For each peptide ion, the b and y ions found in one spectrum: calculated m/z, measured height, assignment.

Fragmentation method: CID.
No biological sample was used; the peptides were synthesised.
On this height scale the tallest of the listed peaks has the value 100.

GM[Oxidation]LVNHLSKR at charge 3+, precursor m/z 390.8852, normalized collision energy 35
152.111 1 y2(2+)
175.119 9 y1
195.627 1 y3(2+)
205.064 10 b2
252.169 1 y4(2+)
303.214 2 y2
318.148 5 b3
320.698 2 y5(2+)
334.663 2 b6(2+)
377.720 12 y6(2+)
391.205 1 b7(2+)
417.217 1 b4
427.254 29 y7(2+)
483.796 100 y8(2+)
498.768 1 b9(2+)
503.330 2 y4
531.260 1 b5
557.313 1 y9(2+)
640.389 1 y5
668.318 1 b6
754.432 1 y6

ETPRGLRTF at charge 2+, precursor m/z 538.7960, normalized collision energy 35
166.086 3 y1
231.098 2 b2
267.134 4 y2
271.140 1 b5(2+)
297.174 1 y5(2+)
328.150 1 b3
375.224 2 y6(2+)
405.733 19 b7(2+)
423.235 4 y3
423.751 19 y7(2+)
456.257 23 b8(2+)
474.275 100 y8(2+)
484.251 5 b4
541.273 1 b5
593.341 11 y5
654.357 2 b6
749.442 1 y6
810.458 1 b7
846.494 1 y7
911.506 2 b8
947.542 1 y8

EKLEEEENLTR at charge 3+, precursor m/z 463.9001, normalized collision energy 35
175.119 10 y1
186.118 1 b3(2+)
195.129 6 y3(2+)
252.150 24 y4(2+)
258.145 3 b2
276.167 100 y2
315.161 2 b5(2+)
316.672 19 y5(2+)
379.682 3 b6(2+)
381.193 20 y6(2+)
389.251 52 y3
444.203 19 b7(2+)
445.714 34 y7(2+)
500.271 7 b4
501.225 14 b8(2+)
503.294 88 y4
510.236 7 y8(2+)
557.767 19 b9(2+)
566.778 15 y9(2+)
608.291 6 b10(2+)
629.314 3 b5
632.336 20 y5
758.357 5 b6
761.379 4 y6
887.399 3 b7
890.421 1 y7
1001.442 1 b8